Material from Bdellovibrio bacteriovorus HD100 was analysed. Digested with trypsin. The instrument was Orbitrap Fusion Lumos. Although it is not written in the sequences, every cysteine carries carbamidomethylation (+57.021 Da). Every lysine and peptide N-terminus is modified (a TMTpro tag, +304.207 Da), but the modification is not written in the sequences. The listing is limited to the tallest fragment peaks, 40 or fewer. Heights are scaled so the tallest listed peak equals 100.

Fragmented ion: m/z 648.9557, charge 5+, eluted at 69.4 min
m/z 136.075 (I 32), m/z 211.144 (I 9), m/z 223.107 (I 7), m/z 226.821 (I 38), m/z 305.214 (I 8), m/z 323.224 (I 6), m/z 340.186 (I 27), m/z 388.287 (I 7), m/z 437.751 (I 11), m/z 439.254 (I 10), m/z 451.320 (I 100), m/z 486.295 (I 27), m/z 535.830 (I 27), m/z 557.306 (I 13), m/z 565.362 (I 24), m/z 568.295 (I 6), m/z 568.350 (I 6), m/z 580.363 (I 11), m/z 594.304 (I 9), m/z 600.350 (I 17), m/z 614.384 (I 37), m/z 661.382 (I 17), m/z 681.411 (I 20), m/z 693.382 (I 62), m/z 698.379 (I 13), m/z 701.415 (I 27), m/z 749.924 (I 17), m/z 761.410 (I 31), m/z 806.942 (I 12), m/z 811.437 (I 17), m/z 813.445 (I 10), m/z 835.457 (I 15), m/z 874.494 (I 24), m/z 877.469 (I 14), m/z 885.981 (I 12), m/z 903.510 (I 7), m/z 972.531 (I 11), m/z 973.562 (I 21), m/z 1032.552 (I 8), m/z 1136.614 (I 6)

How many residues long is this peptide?
21 residues in total.

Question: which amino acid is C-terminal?
It is lysine (K).

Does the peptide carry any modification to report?
Yes. Mods: oxidation on M1.

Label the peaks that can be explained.
y1+ at 451.320, y2+ at 614.384, y3+ at 701.415, y5+ at 903.510, y6+ at 1032.552, b3++ at 486.295, b4++ at 535.830, b5++ at 600.350, b7++ at 693.382, b8++ at 749.924, b9++ at 806.942, b10++ at 835.457, b11++ at 885.981, y7-H2O++ at 557.306, b11-NH3++ at 877.469, internal-PI at 211.144, internal-PIE at 340.186, internal-PIEV at 439.254, internal-PIEVE at 568.295, immonium Y at 136.075, cleaved tag at 305.214

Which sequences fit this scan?
M[Oxidation]SKVEADLNGTPIEVETTSYK
Confidence: 0.99

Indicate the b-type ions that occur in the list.
b3, b4, b5, b7, b8, b9, b10 and b11.

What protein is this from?
Major outer membrane protein (Bd0427, Q6MQN4), residues 213 to 233.

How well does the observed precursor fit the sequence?
Compared with the calculated m/z (648.9556), the error amounts to +0.1 ppm.